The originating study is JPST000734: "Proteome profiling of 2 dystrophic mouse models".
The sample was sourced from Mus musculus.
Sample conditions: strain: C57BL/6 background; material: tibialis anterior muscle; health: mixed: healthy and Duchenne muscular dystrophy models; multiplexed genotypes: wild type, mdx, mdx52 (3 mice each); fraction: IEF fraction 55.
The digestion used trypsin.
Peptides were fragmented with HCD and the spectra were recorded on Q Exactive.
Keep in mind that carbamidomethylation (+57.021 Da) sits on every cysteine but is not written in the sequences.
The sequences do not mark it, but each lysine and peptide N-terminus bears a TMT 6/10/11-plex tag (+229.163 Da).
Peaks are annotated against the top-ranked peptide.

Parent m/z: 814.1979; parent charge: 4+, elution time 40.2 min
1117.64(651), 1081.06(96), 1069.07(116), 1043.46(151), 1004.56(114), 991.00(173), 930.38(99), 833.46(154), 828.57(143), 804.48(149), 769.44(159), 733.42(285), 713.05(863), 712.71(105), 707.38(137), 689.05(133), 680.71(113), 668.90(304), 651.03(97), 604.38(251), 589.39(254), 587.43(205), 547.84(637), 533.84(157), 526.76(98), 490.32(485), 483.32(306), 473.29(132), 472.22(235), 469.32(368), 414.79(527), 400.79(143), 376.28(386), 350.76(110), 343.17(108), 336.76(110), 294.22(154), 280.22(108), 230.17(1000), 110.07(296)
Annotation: {"y1": 376.28, "y2": 490.32, "y3": 589.39, "y5": 804.48, "y7": 1004.56, "y8": 1117.64, "b1": 587.43, "b1²⁺": 294.22, "b2²⁺": 350.76, "b3": 828.57, "b3²⁺": 414.79, "b4²⁺": 483.32, "b5²⁺": 547.84, "b6²⁺": 604.38, "b7²⁺": 668.90, "b8²⁺": 733.42, "b10²⁺": 833.46, "b12³⁺": 651.03, "b14²⁺": 1069.07, "b14³⁺": 713.05, "y2-NH3": 473.29, "internal-RAD": 343.17, "internal-ERAD": 472.22, "imm H": 110.07, "tag ion": 230.17}
Best candidate: KIQHELEEAEERADIAESQVNK (confidence 50%); alternatively KLQHELEEAEERADIAESQVNK (confidence 50%)